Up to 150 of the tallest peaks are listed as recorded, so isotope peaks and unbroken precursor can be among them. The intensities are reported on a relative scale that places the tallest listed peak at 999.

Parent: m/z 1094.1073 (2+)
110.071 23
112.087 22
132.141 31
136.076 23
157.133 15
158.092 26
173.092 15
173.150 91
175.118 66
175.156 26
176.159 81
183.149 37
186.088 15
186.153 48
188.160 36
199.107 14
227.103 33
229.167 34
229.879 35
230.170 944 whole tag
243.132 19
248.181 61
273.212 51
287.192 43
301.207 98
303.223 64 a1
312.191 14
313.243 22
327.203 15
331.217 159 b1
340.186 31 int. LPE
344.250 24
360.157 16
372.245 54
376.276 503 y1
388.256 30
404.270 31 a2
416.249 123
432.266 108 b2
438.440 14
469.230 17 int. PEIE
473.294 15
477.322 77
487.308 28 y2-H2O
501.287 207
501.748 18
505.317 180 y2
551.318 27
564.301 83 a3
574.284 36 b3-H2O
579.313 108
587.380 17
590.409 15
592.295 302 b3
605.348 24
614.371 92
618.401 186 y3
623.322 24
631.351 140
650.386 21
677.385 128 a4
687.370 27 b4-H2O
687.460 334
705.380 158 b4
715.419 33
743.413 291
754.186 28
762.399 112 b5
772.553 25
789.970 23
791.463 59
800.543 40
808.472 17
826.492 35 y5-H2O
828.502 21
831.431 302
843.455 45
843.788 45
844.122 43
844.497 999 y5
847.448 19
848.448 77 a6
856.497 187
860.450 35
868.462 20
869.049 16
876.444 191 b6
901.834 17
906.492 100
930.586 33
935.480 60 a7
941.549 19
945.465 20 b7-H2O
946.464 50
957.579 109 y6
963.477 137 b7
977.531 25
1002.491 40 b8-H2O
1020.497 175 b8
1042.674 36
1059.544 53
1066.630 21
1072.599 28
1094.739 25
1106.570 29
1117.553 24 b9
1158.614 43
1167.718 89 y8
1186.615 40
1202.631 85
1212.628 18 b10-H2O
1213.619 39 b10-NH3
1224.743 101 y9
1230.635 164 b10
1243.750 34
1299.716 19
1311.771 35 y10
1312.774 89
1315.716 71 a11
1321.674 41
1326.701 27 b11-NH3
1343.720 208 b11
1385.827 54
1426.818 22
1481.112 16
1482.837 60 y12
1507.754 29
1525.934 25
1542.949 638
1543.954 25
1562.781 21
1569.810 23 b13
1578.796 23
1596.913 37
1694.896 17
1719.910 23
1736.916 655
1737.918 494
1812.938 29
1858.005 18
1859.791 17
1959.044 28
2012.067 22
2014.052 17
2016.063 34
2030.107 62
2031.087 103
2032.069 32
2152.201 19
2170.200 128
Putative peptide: [TMT6plex]-TTC[Carbamidomethyl]IGNSGPLLPEIEK[TMT6plex], probability 0.99
Modified residues: a TMT 6/10/11-plex tag on the N-terminus, carbamidomethylation on C3 and a TMT 6/10/11-plex tag on K16 | Molecular formula: C90[13C]8H165N21[15N]2O30S | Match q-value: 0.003 | Protein: Aconitate hydratase A (acnA, P63433) | Protein positions: 510-525 | Protein's organism: Staphylococcus aureus | Observed mass: 2186.200 Da

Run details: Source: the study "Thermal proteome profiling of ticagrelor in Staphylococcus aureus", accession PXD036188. Sample from Staphylococcus aureus. Two-dimensional thermal proteome profiling (temperature and ticagrelor concentration) was used to find proteins whose stability or abundance changes when Staphylococcus aureus lysate or live cells are exposed to the antiplatelet drug ticagrelor. This was part of a study of drug combinations in Gram-positive bacteria, where ticagrelor synergised with cationic antibiotics. Experimental condition: tmt mix: ticagrelor doses and temperatures (2D thermal proteome profiling). Proteolysis was carried out with trypsin. Acquisition was done on Q Exactive.